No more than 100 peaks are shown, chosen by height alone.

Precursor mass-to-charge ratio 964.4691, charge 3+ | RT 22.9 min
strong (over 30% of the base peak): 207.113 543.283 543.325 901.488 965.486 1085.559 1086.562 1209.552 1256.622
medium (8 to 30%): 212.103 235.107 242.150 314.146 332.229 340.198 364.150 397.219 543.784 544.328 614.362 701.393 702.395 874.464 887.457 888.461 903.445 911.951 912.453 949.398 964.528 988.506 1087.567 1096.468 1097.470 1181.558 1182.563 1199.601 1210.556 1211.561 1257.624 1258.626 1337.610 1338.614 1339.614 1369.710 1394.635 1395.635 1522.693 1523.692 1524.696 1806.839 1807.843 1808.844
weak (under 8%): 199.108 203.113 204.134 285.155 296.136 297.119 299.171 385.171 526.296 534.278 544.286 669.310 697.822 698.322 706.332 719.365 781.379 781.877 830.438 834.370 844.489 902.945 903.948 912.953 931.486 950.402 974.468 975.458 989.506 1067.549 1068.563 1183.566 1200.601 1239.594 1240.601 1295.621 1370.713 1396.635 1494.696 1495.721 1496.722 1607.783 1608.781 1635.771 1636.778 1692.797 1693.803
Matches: {"AYEAENRDFLQGQIGNPTGESAPNKK[Carbamidomethyl]": 0.45, "AYEAENRDFLQGQIGNPTGESAPNK[Carbamidomethyl]K": 0.30}
Observed mass: 2890.385 Da
Peak annotations (first sequence): 199.108: int. PT; 204.134: y1; 207.113: a2; 212.103: int. NP; 235.107: b2; 242.150: int. LQ; 285.155: int. IGN; 299.171: y5-NH3++; 314.146: int. QGQ; 332.229: y2; 340.198: int. PNK; 364.150: b3; 385.171: int. PTGE; 526.296: y4-NH3; 534.278: y10-H2O++; 543.283: y10++; 543.325: y4; 543.784: y10++ iso1; 544.286: y10++ iso2; 544.328: y4 iso1; 614.362: y5; 669.310: b11++; 697.822: b12++; 698.322: b12++ iso1; 701.393: y6; 702.395: y6 iso1; 830.438: y7; 834.370: b7; 887.457: y8; 888.461: y8 iso1; 949.398: b8; 950.402: b8 iso1; 988.506: y9; 989.506: y9 iso1; 1067.549: y10-H2O; 1085.559: y10; 1086.562: y10 iso1; 1087.567: y10 iso2; 1096.468: b9; 1097.470: b9 iso1; 1181.558: a10; 1182.563: a10 iso1; 1183.566: a10 iso2; 1199.601: y11; 1200.601: y11 iso1; 1209.552: b10; 1210.556: b10 iso1; 1211.561: b10 iso2; 1239.594: y12-NH3; 1240.601: y12-NH3 iso1; 1256.622: y12; 1257.624: y12 iso1; 1258.626: y12 iso2; 1337.610: b11; 1338.614: b11 iso1; 1339.614: b11 iso2; 1369.710: y13; 1370.713: y13 iso1; 1394.635: b12; 1395.635: b12 iso1; 1396.635: b12 iso2; 1494.696: a13; 1522.693: b13; 1523.692: b13 iso1; 1524.696: b13 iso2; 1607.783: a14; 1608.781: a14 iso1; 1635.771: b14; 1636.778: b14 iso1; 1692.797: b15; 1693.803: b15 iso1; 1806.839: b16; 1807.843: b16 iso1; 1808.844: b16 iso2

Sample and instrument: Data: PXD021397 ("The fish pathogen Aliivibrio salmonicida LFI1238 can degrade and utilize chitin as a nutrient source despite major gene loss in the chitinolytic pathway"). Sample origin: Aliivibrio salmonicida LFI1238. Experimental condition: strain: LFI1238; medium: minimal medium with 1% beta-chitin as sole carbon source; time: mid-exponential phase. Digestion of the proteins employed trypsin. Measured on Q Exactive (HCD).